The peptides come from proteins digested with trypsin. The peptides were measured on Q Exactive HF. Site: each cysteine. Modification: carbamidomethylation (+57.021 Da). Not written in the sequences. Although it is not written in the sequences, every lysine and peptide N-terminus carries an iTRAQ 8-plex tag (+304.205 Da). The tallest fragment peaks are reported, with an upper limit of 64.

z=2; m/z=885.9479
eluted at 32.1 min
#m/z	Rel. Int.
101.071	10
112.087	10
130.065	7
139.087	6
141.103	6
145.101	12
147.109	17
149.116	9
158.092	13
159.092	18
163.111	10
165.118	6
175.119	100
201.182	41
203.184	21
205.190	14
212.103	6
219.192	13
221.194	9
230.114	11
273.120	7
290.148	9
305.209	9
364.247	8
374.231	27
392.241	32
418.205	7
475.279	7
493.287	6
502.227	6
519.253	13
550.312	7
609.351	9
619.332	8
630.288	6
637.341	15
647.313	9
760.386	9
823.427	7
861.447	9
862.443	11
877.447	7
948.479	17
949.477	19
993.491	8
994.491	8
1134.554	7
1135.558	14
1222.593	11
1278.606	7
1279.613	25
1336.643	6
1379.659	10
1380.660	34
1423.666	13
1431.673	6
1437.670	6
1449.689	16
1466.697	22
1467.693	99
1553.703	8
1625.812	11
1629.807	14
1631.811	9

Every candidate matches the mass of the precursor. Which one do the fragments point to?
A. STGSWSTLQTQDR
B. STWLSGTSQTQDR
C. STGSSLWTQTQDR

Best fit: A
Tally of matched b and y ions: 16 for A, 9 for B and 12 for C.

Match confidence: 99%
What each peak is: 175.119 y(1), 290.148 y(2), 418.205 y(3), 519.253 y(4), 647.313 y(5), 760.386 y(6), 861.447 y(7), 948.479 y(8), 1134.554 y(9), 1278.606 y(11), 1379.659 y(12), 392.241 b(1), 493.287 b(2), 550.312 b(3), 637.341 b(4), 823.427 b(5), 158.092 y(1)-NH3, 273.120 y(2)-NH3, 502.227 y(4)-NH3, 630.288 y(5)-NH3, 475.279 b(2)-H2O, 619.332 b(4)-H2O, 993.491 b(7)-H2O, 1336.643 b(10)-NH3, 364.247 a(1), 609.351 a(4), 877.447 precursor-NH3++, 101.071 immonium Q, 112.087 immonium R-NH3, 159.092 immonium W, 949.477 y(8) M+1, 994.491 b(7)-H2O M+1